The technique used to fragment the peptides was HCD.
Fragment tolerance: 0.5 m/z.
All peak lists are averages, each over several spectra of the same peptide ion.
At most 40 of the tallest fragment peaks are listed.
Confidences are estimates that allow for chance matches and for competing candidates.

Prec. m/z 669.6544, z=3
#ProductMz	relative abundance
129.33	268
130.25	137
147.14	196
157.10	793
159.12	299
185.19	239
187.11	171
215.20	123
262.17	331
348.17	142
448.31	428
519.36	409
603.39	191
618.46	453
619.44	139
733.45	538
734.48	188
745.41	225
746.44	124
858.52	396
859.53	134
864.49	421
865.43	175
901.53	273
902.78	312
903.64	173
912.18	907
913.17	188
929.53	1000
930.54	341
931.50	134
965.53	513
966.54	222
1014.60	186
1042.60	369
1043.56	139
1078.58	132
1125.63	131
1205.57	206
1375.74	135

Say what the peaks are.
y1 +K at 147.14; y2 +D at 262.17; y3 +W at 448.31; y4 +A at 519.36; y5 +V at 618.46; y6 +D at 733.45; y7 +M at 864.49; y8 +T at 965.53; y9 +L at 1078.58; y16++ at 912.18; b2 +AL at 185.19; b8 at 858.52; b9 +A at 929.53; b10 +L at 1042.60; b11-H2O at 1125.63; a2 at 157.10; a9 at 901.53; a10 at 1014.60; imm W at 159.12; y5 isotope at 619.44; y6 isotope at 734.48; b8 isotope at 859.53; y7 isotope at 865.43; b9 isotope at 930.54; y8 isotope at 966.54; b10 isotope at 1043.56

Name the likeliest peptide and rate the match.
ALSEDRDAALTMDVAWDK (confidence 99%)